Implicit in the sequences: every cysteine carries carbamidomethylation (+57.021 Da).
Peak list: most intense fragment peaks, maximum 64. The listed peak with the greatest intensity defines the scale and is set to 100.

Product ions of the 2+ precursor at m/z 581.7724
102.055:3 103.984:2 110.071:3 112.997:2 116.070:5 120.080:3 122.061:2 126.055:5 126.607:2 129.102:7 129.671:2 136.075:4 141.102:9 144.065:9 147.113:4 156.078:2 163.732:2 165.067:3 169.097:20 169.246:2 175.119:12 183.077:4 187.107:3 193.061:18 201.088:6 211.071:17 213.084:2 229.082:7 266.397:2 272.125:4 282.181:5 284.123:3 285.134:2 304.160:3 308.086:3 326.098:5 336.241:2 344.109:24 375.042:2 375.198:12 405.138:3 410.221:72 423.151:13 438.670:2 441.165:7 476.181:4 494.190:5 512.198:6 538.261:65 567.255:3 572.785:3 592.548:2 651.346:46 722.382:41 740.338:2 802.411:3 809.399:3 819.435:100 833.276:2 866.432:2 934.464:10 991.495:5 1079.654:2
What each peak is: 819.435 y7, 410.221 y7^2+, 538.261 y4, 651.346 y5, 722.382 y6, 344.109 b3, 169.097 PA internal, 211.071 b2-H2O, 423.151 b4-H2O, 175.119 y1, 375.198 y3, 934.464 y8, 141.102 PA-CO internal, 144.065 a1, 229.082 b2, 441.165 b4, 512.198 b5, 201.088 a2, 494.190 b5-H2O, 282.181 PAI internal, 326.098 b3-H2O, 136.075 immonium Y, 102.055 immonium E, 802.411 y7-NH3, 304.160 y2, 284.123 DPA internal
Leading candidate: [Acetyl]-EGDPAIYAER, probability 99%
Modified residues: acetylation on the N-terminus
Molecular formula: C50H75N13O19
Calculated monoisotopic mass: 1161.5302 Da
Explained intensity: 81%
Bonds covered: 8 of 9
Organism: Homo sapiens
Order not shown by the fragments: E1-G2

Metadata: organism=Homo sapiens. Peptides were produced with trypsin as the protease. The fragments were produced by HCD.